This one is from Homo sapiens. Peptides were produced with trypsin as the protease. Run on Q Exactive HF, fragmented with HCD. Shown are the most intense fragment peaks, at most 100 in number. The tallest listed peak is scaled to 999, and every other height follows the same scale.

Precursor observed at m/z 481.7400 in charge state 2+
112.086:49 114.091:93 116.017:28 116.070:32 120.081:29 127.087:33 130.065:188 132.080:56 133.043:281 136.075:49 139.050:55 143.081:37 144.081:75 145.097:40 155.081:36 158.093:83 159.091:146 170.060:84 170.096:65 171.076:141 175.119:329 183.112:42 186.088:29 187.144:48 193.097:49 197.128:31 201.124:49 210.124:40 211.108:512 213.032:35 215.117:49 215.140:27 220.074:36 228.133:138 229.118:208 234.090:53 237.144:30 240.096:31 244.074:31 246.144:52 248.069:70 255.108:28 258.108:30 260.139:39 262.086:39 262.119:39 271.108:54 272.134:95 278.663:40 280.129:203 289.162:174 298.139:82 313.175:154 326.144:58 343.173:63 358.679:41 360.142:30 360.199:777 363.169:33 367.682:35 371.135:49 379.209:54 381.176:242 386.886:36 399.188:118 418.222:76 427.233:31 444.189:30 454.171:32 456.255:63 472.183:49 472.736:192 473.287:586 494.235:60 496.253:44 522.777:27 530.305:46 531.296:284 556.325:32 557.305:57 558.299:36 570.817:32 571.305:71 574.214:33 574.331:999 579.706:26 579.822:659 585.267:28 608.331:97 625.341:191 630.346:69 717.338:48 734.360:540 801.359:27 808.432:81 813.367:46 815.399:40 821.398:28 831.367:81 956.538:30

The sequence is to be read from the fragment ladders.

Since the precursor at m/z 481.7400 has charge 2+, its neutral mass is 961.465 Da.

y ions read from the C-terminal end; the starting point is water plus a proton (19.018):
y1 175.119: +156.101 = R
y2 289.162: +114.043 = N
y3 360.199: +71.037 = A
y4 473.287: +113.088 = L/I
y5 574.331: +101.044 = T
y6 734.360: +160.029 = C(+57.02)
y7 821.398: +87.038 = S
Intact peptide (MH+) less the final y ion: 141.07 = L/I with the terminal +27.99

Matched peptide: [+27.9949]-ISC[+57.0215]TIANR. Calculated mass: 961.465 Da. The masses do not tell L from I, so that choice is not read from the ladders.

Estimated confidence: highly likely, 90%
Matched peaks: 175.119: y1, 289.162: y2, 360.199: y3, 473.287: y4, 237.144: y4++, 574.331: y5, 734.360: y6, 367.682: y6++, 821.398: y7, 229.118: b2, 158.093: y1-NH3, 272.134: y2-NH3, 343.173: y3-NH3, 456.255: y4-NH3, 556.325: y5-H2O, 557.305: y5-NH3, 278.663: y5-H2O++, 717.338: y6-NH3, 358.679: y6-H2O++, 211.108: b2-H2O, 371.135: b3-H2O, 472.183: b4-H2O, 585.267: b5-H2O, 114.091: a1, 201.124: a2, 472.736: precursor-H2O++, 186.088: int(AN), 187.144: int(TI-CO), 197.128: int(TI-H2O), 215.140: int(TI), 220.074: int(SC[+57.0215]-CO), 234.090: int(C[+57.0215]T-CO), 244.074: int(C[+57.0215]T-H2O), 248.069: int(SC[+57.0215]), 262.086: int(C[+57.0215]T), 112.086: imm R-NH3, 133.043: imm C(cam)